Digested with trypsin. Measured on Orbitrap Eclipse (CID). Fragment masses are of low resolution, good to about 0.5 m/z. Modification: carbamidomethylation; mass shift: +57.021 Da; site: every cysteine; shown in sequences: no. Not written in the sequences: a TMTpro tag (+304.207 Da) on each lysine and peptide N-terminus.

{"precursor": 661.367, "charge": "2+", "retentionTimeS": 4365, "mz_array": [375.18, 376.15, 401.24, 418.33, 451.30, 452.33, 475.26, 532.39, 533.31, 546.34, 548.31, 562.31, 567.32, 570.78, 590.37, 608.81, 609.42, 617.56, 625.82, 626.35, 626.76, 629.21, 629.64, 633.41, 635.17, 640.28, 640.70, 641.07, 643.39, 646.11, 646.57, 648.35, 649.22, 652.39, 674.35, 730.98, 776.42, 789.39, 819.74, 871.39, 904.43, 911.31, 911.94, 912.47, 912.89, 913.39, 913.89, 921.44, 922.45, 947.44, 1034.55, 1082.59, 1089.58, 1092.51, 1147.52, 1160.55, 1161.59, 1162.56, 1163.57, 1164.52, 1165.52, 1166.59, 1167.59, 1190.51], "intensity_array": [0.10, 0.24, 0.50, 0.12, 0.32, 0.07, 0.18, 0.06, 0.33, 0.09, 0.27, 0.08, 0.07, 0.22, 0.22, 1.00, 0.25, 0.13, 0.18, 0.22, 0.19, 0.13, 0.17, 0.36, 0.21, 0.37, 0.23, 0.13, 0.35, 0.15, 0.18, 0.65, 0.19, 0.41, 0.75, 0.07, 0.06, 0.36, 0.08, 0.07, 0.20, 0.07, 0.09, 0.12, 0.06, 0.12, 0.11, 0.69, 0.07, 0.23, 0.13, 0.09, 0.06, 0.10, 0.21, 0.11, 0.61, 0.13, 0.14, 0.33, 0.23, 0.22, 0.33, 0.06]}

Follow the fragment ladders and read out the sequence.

The precursor at m/z 661.367, charge 2+, has a neutral mass of 1320.719 Da.

From a start of water plus a proton (19.018), the y ions read from the C-terminal end:
y ion 401.24: +382.22 = a gap, left open
y ion 674.35: +273.11 = a gap consistent with C(+57.02) + L/I, or S + W
y ion 789.39: +115.04 = D
y ion 904.43: +115.04 = D
Mass difference, last y ion to MH+: 417.30 = L/I with the terminal +304.21

b ions, from the N-terminus, starting at a proton (1.007):
b1 418.33: +417.32 = L/I with the terminal +304.21
b2 533.31: +114.98 = D
b3 648.35: +115.04 = D
b ion 921.44: +273.09 = a gap consistent with C(+57.02) + L/I, or S + W
b ion 1034.55: +113.11 = L/I
b ion 1147.52: +112.97 = L/I
Gap between the last b ion and the whole peptide (MH+, less water): 156.20 = R

The steps fix LDD<273.09>LLR, where a mass stands for residues that they leave open. Mass does not tell L from I, so L stands for either.

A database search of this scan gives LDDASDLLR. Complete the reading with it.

273.09 = ASD (calculated 273.096)
The whole peptide comes to 1320.721 Da, against 1320.719 measured.

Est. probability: 98%
Annotation: 401.24 -> y3; 418.33 -> b1; 533.31 -> b2; 648.35 -> b3; 649.22 -> b3 M+1; 652.39 -> prec-18^2; 674.35 -> y6; 789.39 -> y7; 904.43 -> y8; 921.44 -> b6; 922.45 -> b6 M+1; 1034.55 -> b7; 1147.52 -> b8